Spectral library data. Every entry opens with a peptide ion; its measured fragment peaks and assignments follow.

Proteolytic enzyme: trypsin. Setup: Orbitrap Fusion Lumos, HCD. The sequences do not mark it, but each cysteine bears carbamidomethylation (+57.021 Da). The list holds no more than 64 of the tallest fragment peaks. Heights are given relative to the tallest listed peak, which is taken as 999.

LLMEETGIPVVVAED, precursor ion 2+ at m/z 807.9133
143.12 65 internal GI-CO
169.13 116 internal PV-CO
171.11 159 internal GI
171.15 82 internal VV-CO
173.09 327 internal AE-CO
175.12 74
197.13 292 internal PV
199.14 121 internal VV
199.18 244 a2
201.09 679 internal AE
227.06 63
227.17 230 b2
243.13 62
245.08 855 y2-H2O
261.09 121 internal ME
263.09 298 y2
270.18 88 internal VVA
272.16 79 internal TGI
288.20 379
296.20 677 internal PVV
300.15 120 internal VAE
316.11 70 y3-H2O
334.12 315 y3
367.23 128 internal GIPV
367.27 114
374.17 60 internal LME
385.24 73
390.13 117 internal MEE
395.26 370 internal PVVV
399.22 88 internal VVAE
433.19 206 y4
438.31 64
466.30 257 internal PVVVA
487.26 69 b4
492.75 200
496.27 144
498.33 90
503.21 69 internal LMEE
512.23 86
516.28 59
530.24 85
542.29 98
567.35 64
591.82 124
595.34 193 internal PVVVAE
616.30 61 b5
625.32 100
643.27 99
643.33 87
661.28 150
717.35 67 b6
728.38 414 y7
746.37 111 a7
756.35 204 b7-H2O
756.41 131
758.41 89
774.37 527 b7
859.45 156 a8
869.44 220 b8-H2O
887.45 999 b8
970.49 100
1069.55 74
1083.57 361 b10
1182.64 155 b11
Confidence: very strong, 99%

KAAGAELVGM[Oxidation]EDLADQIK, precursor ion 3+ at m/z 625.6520
161.44 162
166.41 145
242.34 167
244.09 184 internal DQ
246.38 175
343.80 203
351.75 196
369.20 186
370.24 184 y3-H2O
374.34 175
503.28 412 y4
528.27 563 b6
574.32 930 y5
604.32 201 p-CH4SO+++
641.36 999 b7
687.40 376 y6
734.68 212
740.43 487 b8
797.45 601 b9
802.43 558 y7
931.47 763 y8
1071.52 379 y10-CH4SO
1135.53 268 y10
1589.50 220
1793.44 209
Confidence: very strong, 99%

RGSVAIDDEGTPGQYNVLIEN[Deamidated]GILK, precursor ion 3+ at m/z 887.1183
172.11 83
199.18 77 internal LI-CO
227.17 59 internal LI
231.06 54 internal DD
260.20 56 y2
274.18 56
278.11 70 internal YN
283.14 318 internal PGQ
286.14 45 internal N[Deamidated]GI
315.16 41 internal GSVA
373.28 43 y3
377.18 49 internal YNV
404.22 41
430.30 279 y4
446.20 67 internal PGQY
471.26 108 b5
500.28 145
515.22 49
528.26 52
543.22 67
545.33 279 y5
556.35 77 a6
560.24 177 internal PGQYN
576.78 50
584.35 181 b6
614.29 45
617.32 46
627.80 52
631.32 54
642.29 48
656.36 61 y6-H2O
659.31 169 internal PGQYNV
674.37 340 y6
699.37 207 b7
744.40 52
765.35 44
771.41 75 y14-NH3++
772.40 56
779.92 289 y14++
787.45 362 y7
814.40 305 b8
857.97 95
880.41 151 b17++
900.53 605 y8
943.44 223 b9
943.54 62
999.60 152 y9
1000.46 257 b10
1027.46 43
1056.48 99
1056.62 65
1057.49 280
1073.51 263 a11
1083.50 344 b11-H2O
1085.49 58
1101.51 999 b11
1113.64 250 y10
1129.54 44
1255.58 100 b13
1276.70 213 y11
1383.63 127 b14
1461.78 122 y13
1541.82 52 y14-NH3
1558.83 194 y14
Confidence: very strong, 99%

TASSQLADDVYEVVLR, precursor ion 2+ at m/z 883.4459
145.10 59 a2
157.06 17 internal SS-H2O
173.09 83 b2
175.07 19 internal SS
175.12 49 y1
181.60 33
192.10 21
197.13 27
216.10 59 internal SQ
232.13 16 a3
242.11 41 b3-H2O
242.15 22 internal QL
260.12 72 b3
267.11 15
285.12 43 internal SSQ-H2O
288.20 72 y2
296.16 15
303.13 72 internal SSQ
311.13 28
312.15 17
313.18 16 internal QLA
329.14 63 b4-H2O
329.18 31 internal SQL
346.17 15
347.15 15 b4
364.18 45
387.27 117 y3
397.21 15
401.16 15 internal ADDV
416.21 34 internal SSQL
422.16 18
424.21 14
439.19 49
440.17 24
442.23 20
452.21 16
457.20 82 b5-H2O
475.21 63 b5
486.34 92 y4
487.25 14
525.26 16
526.21 22
543.27 20
552.27 20
570.28 57 b6-H2O
588.29 52 b6
615.38 82 y5
641.32 14 b7-H2O
701.37 27 y12-H2O++
701.87 28 y12-H2O++ iso1
778.44 239 y6
874.14 16
874.93 16 p-NH3++
877.51 193 y7
992.53 213 y8
1107.56 509 y9
1178.60 999 y10
1222.67 14
1291.68 562 y11
1401.72 15 y12-H2O
1402.72 70 y12-NH3
1419.74 107 y12
1506.77 73 y13
1593.80 62 y14
Confidence: very strong, 99%